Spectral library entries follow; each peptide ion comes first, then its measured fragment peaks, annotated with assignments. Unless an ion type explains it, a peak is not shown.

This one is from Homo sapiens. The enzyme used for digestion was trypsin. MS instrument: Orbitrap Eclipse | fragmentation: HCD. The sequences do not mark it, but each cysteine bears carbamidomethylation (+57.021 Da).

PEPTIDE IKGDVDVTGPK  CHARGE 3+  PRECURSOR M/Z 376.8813
• 402.236, 100 <y4>
• 86.097, 96 <imm. L/I>
• 129.103, 93 <y1-H2O>
• 301.188, 64 <y3>
• 84.082, 57 <imm. K-NH3>
• 244.166, 56 <y2>
• 628.332, 44 <b6>
• 501.305, 28 <y5>
• 616.332, 24 <y6>
• 155.082, 20 <int. GP>
• 414.236, 18 <b4>
• 88.040, 18 <imm. D>
• 127.087, 18 <int. GP-CO>
• 147.113, 17 <y1>
• 187.108, 17 <int. DV-CO>
• 226.156, 15 <y2-H2O>
• 207.622, 14 <b4 2+>
• 242.187, 11 <b2>
• 301.152, 10 <int. KGD>
• 130.087, 10 <y1-NH3>
• 513.304, 8 <b5>
• 242.151, 7 <y5-H2O 2+>
• 215.103, 7 <int. DV>
• 314.669, 6 <b6 2+>
• 508.276, 6 <y10 2+>
• 387.152, 6 <int. GDVD>
• 201.622, 6 <y4 2+>
• 272.125, 5 <int. GDV>
• 400.219, 5 <int. KGDV>
Assignment confidence: strong
Next best: IKGDVDVSAPK (very weak)

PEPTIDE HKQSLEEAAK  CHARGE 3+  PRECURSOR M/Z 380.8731
• 129.103, 100 <y1-H2O>
• 84.082, 98 <imm. K-NH3>
• 86.097, 85 <imm. L/I>
• 110.072, 71 <imm. H>
• 147.113, 67 <y1>
• 547.274, 54 <y5>
• 130.087, 51 <y1-NH3>
• 84.045, 47 <imm. E-H2O>
• 102.056, 43 <imm. E>
• 218.150, 34 <y2>
• 418.231, 31 <y4>
• 289.187, 28 <y3>
• 529.263, 25 <y5-H2O>
• 288.667, 22 <b5-H2O 2+>
• 312.119, 19 <int. EEA-H2O>
• 374.869, 17 <parent-H2O 3+>
• 400.220, 16 <y4-H2O>
• 266.160, 15 <b2>
• 101.072, 12 <imm. Q>
• 259.093, 11 <int. EE>
• 463.241, 11 <b4-H2O>
• 297.672, 9 <b5 2+>
• 330.130, 9 <int. EEA>
• 394.221, 9 <b3>
• 481.253, 9 <b4>
• 200.140, 8 <y2-H2O>
• 201.124, 8 <y2-NH3>
• 462.235, 8 <b8 2+>
• 660.358, 7 <y6>
• 241.082, 7 <int. EE-H2O>
• 426.715, 7 <b7 2+>
• 248.151, 7 <b2-H2O>
• 241.130, 6 <b4 2+>
• 201.087, 6 <int. EA>
• 232.125, 6 <b4-H2O 2+>
• 362.194, 6 <b6 2+>
Assignment confidence: very strong